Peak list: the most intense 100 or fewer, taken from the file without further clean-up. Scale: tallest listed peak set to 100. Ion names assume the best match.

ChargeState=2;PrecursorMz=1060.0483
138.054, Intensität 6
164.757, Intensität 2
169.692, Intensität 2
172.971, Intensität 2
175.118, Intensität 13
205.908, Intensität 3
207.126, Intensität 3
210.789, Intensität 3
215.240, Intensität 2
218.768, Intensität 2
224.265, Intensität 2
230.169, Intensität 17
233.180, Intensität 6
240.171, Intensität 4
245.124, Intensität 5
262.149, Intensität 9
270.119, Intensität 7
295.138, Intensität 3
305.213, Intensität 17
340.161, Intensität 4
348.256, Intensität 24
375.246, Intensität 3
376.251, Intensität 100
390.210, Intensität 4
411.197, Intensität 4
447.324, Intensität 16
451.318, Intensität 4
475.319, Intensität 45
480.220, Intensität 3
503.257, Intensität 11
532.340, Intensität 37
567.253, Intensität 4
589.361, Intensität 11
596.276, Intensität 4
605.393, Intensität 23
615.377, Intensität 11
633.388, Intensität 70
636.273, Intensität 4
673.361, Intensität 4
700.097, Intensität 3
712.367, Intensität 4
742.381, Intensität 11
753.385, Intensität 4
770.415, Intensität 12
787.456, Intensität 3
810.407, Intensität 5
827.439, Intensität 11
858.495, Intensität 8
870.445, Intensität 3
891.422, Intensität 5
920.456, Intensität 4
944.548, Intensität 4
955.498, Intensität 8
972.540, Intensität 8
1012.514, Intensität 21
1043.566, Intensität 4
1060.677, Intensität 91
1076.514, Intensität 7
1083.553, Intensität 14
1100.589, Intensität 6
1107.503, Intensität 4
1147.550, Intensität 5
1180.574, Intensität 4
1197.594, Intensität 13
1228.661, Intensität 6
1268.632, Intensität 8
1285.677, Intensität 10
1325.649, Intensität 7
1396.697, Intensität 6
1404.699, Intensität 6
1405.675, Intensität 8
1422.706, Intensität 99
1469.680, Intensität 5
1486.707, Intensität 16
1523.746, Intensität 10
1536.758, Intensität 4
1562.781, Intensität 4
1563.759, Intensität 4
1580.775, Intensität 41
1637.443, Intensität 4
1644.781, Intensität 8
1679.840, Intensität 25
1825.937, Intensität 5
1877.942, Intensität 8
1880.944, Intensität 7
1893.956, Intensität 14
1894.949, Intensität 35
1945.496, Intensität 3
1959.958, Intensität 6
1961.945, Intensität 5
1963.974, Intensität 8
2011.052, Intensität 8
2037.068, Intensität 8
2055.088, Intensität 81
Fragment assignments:
376.251  b1
1422.706  b15-NH3
633.388  b4
475.319  b2
1580.775  y19-CH4SO
532.340  b3
1679.840  y20-CH4SO
348.256  a1
605.393  a4
1012.514  y12-CH4SO
305.213  cleaved tag
1486.707  y17
447.324  a2
1083.553  y13-CH4SO
1197.594  y14-CH4SO
175.118  y1
770.415  y8-CH4SO
615.377  b4-H2O
827.439  y9-CH4SO
503.257  y5-CH4SO
1285.677  b13
1523.746  y18-CH4SO
262.149  y2
858.495  b7
972.540  b8
955.498  b8-NH3
1644.781  y19
1268.632  b13-NH3
1076.514  y12
1325.649  y16-CH4SO
1100.589  b10
1228.661  b12
891.422  y9
245.124  y2-NH3
1147.550  y13
1469.680  y17-NH3
944.548  a8
567.253  y5
411.197  internal PGANA
340.161  internal PGAN
1043.566  b9
673.361  y7-CH4SO
787.456  b6
480.220  y4
Potential peptides:
#1 (tmtpro)-AVGTPGANAGGAGPGISAM(ox)SR (secure, 99%)
Modified residues: a TMTpro tag on the N-terminus and oxidation on M19; Mass error: +0.4 ppm; Source protein: Protein PRRC2A (Prrc2a, Q7TSC1); Residues: 1346-1366; Observed mass: 2118.082 Da; Stretches of unproven order: P5-G6, G11-A12, P14-I16, A18-M19

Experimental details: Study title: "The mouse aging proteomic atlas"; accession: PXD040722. The sample was obtained from Mus musculus. The proteins had been digested by trypsin. Source instrument: Orbitrap Fusion Lumos.